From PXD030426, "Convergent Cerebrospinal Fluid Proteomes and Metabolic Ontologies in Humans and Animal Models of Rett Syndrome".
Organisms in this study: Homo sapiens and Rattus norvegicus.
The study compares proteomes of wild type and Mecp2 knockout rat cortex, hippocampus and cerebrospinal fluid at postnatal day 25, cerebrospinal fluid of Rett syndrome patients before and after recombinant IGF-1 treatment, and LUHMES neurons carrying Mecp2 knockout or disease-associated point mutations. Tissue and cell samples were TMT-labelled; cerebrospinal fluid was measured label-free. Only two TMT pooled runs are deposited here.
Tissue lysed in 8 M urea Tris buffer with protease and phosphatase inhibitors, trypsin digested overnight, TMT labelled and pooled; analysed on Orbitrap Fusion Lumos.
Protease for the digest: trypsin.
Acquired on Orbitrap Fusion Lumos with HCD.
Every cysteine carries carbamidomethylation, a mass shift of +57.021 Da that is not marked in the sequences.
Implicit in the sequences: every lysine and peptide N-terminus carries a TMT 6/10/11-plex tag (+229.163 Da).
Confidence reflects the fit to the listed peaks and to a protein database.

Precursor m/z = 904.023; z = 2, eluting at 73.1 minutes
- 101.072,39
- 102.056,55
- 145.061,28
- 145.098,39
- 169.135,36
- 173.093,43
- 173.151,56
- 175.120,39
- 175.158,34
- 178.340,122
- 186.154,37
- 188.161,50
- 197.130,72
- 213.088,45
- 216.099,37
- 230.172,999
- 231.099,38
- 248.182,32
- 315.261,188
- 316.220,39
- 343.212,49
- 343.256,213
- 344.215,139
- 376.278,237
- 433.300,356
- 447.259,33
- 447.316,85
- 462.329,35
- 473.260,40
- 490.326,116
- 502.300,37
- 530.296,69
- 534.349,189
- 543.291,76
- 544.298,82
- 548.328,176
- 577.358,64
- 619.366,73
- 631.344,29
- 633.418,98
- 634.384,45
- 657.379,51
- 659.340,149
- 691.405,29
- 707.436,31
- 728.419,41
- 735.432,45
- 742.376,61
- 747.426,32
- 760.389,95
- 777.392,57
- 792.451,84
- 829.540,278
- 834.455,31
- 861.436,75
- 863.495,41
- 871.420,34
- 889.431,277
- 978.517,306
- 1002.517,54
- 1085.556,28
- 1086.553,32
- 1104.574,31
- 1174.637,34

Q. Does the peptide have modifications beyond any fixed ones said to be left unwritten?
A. None.

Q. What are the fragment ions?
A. 376.28 is y1+ +K, 447.32 is y2+ +A, 534.35 is y3+ +S, 633.42 is y4+ +V, 829.54 is y6+ +PV, 343.26 is b1+ +I, 490.33 is b2+ +F, 577.36 is b3+ +S, 634.38 is b4+ +G, 735.43 is b5+ +T, 792.45 is b6+ +G, 863.50 is b7+ +A, 978.52 is b8+ +D, 1174.64 is b10+ +PV, 315.26 is a1+, 462.33 is a2+, 707.44 is a5+, 216.10 is int. GTG, 230.17 is tag ion

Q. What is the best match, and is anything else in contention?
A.
#1 IFSGTGADPVVSAK: 0.99

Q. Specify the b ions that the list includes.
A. b1, b2, b3, b4, b5, b6, b7, b8 and b10.